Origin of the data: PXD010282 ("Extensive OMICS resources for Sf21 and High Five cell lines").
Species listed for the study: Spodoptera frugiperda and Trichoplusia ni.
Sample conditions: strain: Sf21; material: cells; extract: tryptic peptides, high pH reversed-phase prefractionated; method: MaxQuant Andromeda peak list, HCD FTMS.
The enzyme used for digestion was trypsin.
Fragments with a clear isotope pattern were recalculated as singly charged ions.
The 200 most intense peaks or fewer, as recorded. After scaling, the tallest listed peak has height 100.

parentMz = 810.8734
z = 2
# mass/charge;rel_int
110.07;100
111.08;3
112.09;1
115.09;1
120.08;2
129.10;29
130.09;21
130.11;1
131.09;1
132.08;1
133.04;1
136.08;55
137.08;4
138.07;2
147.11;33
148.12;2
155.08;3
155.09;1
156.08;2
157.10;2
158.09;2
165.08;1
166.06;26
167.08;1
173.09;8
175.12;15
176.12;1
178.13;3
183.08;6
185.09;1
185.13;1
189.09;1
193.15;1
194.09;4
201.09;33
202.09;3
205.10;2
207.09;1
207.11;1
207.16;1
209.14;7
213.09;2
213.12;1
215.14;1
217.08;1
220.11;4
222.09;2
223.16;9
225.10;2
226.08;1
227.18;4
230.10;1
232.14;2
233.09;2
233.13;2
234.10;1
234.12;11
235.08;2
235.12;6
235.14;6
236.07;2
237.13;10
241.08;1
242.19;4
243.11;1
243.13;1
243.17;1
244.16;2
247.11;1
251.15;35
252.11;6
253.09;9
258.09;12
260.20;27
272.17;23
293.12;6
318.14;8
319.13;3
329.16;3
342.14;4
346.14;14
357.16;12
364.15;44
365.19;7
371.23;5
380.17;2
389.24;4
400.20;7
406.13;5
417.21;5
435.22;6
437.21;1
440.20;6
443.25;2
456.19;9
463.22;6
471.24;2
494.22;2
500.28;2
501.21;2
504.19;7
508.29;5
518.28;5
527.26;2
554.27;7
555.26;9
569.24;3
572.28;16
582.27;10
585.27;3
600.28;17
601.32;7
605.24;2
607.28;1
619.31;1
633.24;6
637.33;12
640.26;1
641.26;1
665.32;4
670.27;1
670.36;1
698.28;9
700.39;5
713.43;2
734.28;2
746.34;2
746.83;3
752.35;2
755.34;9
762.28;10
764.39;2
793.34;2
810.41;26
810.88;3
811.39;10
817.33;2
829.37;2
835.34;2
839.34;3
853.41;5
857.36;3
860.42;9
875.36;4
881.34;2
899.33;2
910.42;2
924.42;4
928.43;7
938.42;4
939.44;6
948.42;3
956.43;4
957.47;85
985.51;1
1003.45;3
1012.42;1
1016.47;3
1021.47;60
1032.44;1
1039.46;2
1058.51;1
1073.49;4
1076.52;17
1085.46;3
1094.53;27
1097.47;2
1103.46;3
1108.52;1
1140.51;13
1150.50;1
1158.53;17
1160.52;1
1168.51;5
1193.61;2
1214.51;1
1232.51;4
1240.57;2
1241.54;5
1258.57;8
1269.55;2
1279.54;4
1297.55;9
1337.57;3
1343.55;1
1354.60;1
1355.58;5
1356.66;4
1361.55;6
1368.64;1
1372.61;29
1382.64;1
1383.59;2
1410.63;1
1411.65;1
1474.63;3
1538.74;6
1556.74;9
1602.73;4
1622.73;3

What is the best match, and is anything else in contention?
EAYVHPC[+57.0215]VM[+15.9949]EELK
Confidence in the match: high

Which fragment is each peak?
147.11: y1 +K | 260.20: y2 +L | 389.24: y3 +E | 518.28: y4 +E | 665.32: y5 +M[+15.9949] | 924.42: y7 +C[+57.0215]V | 1021.47: y8 +P | 1158.53: y9 +H | 201.09: b2 +EA | 364.15: b3 +Y | 463.22: b4 +V | 600.28: b5 +H | 857.36: b7 +PC[+57.0215] | 956.43: b8 +V | 1103.46: b9 +M[+15.9949] | 1232.51: b10 +E | 1361.55: b11 +E | 1474.63: b12 +L | 129.10: y1-18 | 130.09: y1-17 | 242.19: y2-18 | 243.17: y2-17 | 371.23: y3-18 | 601.32: y5-64 | 700.39: y6-64 | 860.42: y7-64 | 957.47: y8-64 | 1003.45: y8-18 | 1094.53: y9-64 | 1140.51: y9-18 | 1240.57: y10-17 | 1356.66: y11-64 | 183.08: b2-18 | 346.14: b3-18 | 582.27: b5-18 | 839.34: b7-18 | 938.42: b8-18 | 1039.46: b9-64 | 1085.46: b9-18 | 1168.51: b10-64 | 1297.55: b11-64 | 1343.55: b11-18 | 173.09: a2 | 435.22: a4 | 572.28: a5 | 829.37: a7 | 928.43: a8 | 810.88: prec^2 | 209.14: int(VH-28) | 215.14: int(EL-28) | 230.10: int(PC[+57.0215]-28) | 235.12: int(HP) | 237.13: int(VH) | 243.13: int(EL) | 247.11: int(VM[+15.9949]) | 258.09: int(PC[+57.0215]) | 357.16: int(PC[+57.0215]V) | 400.20: int(YVH) | 406.13: int(M[+15.9949]EE) | 471.24: int(AYVH) | 494.22: int(VHPC[+57.0215]) | 504.19: int(PC[+57.0215]VM[+15.9949]) | 633.24: int(PC[+57.0215]VM[+15.9949]E) | 762.28: int(PC[+57.0215]VM[+15.9949]EE) | 110.07: immonium H | 133.04: immonium C(cam) | 136.08: immonium Y | 111.08: immonium H iso1 | 130.11: y1-18 iso1 | 131.09: y1-17 iso1 | 137.08: immonium Y iso1 | 148.12: y1 iso1 | 202.09: b2 iso1

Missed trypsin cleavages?
There are none.